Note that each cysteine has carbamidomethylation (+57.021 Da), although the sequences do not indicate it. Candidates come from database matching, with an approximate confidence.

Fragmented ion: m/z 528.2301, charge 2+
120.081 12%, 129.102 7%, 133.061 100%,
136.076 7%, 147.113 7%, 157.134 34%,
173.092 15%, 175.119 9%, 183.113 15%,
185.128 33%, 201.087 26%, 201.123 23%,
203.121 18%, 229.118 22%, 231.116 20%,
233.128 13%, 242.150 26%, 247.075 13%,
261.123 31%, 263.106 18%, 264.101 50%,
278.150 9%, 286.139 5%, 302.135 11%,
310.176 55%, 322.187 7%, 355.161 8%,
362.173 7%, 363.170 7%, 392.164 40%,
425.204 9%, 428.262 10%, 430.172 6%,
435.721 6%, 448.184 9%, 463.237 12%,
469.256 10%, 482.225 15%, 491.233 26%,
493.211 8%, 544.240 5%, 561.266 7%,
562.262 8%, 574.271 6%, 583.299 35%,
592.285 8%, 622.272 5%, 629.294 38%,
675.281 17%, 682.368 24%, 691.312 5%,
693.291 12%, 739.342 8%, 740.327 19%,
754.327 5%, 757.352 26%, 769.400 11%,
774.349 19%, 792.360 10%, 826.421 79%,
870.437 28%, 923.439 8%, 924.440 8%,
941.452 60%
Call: AETPYMVMN (secure, 99%)
Formula: C45H70N10O15S2
Calculated monoisotopic mass: 1054.4464 Da
Bonds covered: 5 of 8
Species: Homo sapiens
Cleavage: one end was not made by the enzyme
Stretches of unproven order: A1-E2, P4-M6
Ion assignments:
mz,ion
133.061,y1
136.076,immonium Y
173.092,a2
201.087,b2
247.075,y2-NH3
264.101,y2
302.135,b3
362.173,internal-TPY
363.170,y3
392.164,internal-PYM
491.233,internal-PYMV
493.211,internal-TPYM
544.240,b5-H2O
622.272,internal-PYMVM
675.281,b6-H2O
693.291,b6
754.327,y6
774.349,b7-H2O
792.360,b7

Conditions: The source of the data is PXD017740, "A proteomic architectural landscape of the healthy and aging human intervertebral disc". The biological material was derived from Homo sapiens. Spatial proteomics of human lumbar intervertebral discs from a young and an aged cadaver, sampling 11 locations (outer and inner annulus fibrosus, nucleus pulposus and transition zone) across three disc levels to build a reference proteome and describe age-related changes. Sample details: material: intervertebral disc; extract: 4M guanidine hydrochloride extract, tryptic peptides; fraction: high pH reversed-phase fraction 2. Digest: trypsin. Precursors were fragmented using HCD; instrument: Orbitrap Fusion Lumos.